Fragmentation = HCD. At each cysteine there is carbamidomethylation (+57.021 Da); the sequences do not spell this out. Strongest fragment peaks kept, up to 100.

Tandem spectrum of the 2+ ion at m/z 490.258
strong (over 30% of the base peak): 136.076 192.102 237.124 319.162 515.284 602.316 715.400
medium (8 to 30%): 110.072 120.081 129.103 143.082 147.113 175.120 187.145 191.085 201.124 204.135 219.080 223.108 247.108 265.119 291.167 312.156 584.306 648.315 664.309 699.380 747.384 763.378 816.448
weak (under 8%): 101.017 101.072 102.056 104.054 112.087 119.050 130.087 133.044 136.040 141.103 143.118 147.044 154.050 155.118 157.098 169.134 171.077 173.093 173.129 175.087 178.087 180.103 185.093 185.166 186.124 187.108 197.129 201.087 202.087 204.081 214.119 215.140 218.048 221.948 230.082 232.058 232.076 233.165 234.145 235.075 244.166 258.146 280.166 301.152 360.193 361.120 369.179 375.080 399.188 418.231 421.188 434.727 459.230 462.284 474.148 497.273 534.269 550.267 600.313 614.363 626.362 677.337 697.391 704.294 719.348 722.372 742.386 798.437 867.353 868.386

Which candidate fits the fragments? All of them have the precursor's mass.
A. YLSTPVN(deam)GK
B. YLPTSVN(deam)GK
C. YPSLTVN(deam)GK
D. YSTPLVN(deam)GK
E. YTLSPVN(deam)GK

Option E. Matched b and y ion counts: 7 for A, 5 for B, 5 for C, 5 for D and 10 for E.

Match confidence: 0.99
Marked peaks: 129.103 = y1-H2O | 130.087 = y1-NH3 | 136.076 = imm Y | 147.113 = y1 | 157.098 = internal SP-CO | 169.134 = internal PV-CO | 173.129 = internal LS-CO | 185.093 = internal SP | 186.124 = y2-H2O | 187.108 = y2-NH3 | 187.145 = internal TL-CO | 197.129 = internal PV | 201.124 = internal LS | 204.135 = y2 | 215.140 = internal TL | 237.124 = a2 | 247.108 = b2-H2O | 258.146 = y5²⁺ | 265.119 = b2 | 301.152 = y3-H2O | 312.156 = internal PVN(deam) | 319.162 = y3 | 360.193 = b3-H2O | 369.179 = internal PVN(deam)G | 399.188 = internal SPVN(deam) | 418.231 = y4 | 515.284 = y5 | 584.306 = y6-H2O | 602.316 = y6 | 697.391 = y7-H2O | 715.400 = y7 | 798.437 = y8-H2O | 816.448 = y8